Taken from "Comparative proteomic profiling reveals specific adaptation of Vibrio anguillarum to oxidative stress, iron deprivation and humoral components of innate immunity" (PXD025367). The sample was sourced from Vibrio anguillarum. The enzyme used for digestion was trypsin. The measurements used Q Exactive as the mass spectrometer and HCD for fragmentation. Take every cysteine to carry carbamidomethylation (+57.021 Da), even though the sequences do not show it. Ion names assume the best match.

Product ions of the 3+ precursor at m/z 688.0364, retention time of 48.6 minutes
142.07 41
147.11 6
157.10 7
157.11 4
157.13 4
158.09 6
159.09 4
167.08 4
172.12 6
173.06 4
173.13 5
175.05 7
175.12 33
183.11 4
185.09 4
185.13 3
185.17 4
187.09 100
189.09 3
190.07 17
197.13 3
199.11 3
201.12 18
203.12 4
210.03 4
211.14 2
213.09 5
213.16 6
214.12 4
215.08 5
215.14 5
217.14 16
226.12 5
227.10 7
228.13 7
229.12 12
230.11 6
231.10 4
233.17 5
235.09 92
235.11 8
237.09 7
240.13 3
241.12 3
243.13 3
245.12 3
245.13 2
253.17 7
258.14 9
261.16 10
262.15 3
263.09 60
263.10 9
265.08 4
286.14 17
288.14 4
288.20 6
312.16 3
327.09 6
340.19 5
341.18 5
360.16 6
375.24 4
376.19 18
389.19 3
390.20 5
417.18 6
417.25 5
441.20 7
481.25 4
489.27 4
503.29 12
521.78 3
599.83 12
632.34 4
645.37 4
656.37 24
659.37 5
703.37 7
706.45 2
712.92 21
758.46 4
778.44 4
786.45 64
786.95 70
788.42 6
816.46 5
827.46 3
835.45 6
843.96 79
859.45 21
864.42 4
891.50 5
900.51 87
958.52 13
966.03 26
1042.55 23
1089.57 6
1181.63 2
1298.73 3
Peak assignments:
175.12 → y1 +R
262.15 → y2 +S
375.24 → y3 +I
503.29 → y4 +Q
632.34 → y5 +E
703.37 → y6 +A
816.46 → y7 +I
1042.55 → y9 +PE
521.78 → y9++
599.83 → y10++ +R
656.37 → y11++ +L
712.92 → y12++ +L
786.45 → y13++ +F
843.96 → y14++ +D
900.51 → y15++ +I
966.03 → y16++ +M
263.09 → b2 +MM
157.11 → y1-H2O
158.09 → y1-NH3
245.12 → y2-NH3
1181.63 → y10-NH3
835.45 → y14-NH3++
891.50 → y15-H2O++
235.09 → a2
157.13 → int IA-CO
173.13 → int IS-CO
183.11 → int IS-H2O
185.13 → int IA
199.11 → int PE-CO
201.12 → int IS
215.14 → int EI-CO
217.14 → int MI-CO
227.10 → int PE
229.12 → int ID
235.11 → int DF-CO
243.13 → int EI
245.13 → int MI
263.10 → int DF
340.19 → int PEI
360.16 → int MID
376.19 → int IDF
489.27 → int IDFL
786.95 → y13++ M+1
Sequence: MMIDFLLRPEIAEQISR
Estimated probability: 99%
Other possibilities: n/a
Modified residues: none
Molecular formula: C91H152N24O26S2
Error: +5.9 ppm
Share of listed intensity explained: 63%
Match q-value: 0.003
Peptide ends: one end was not made by the enzyme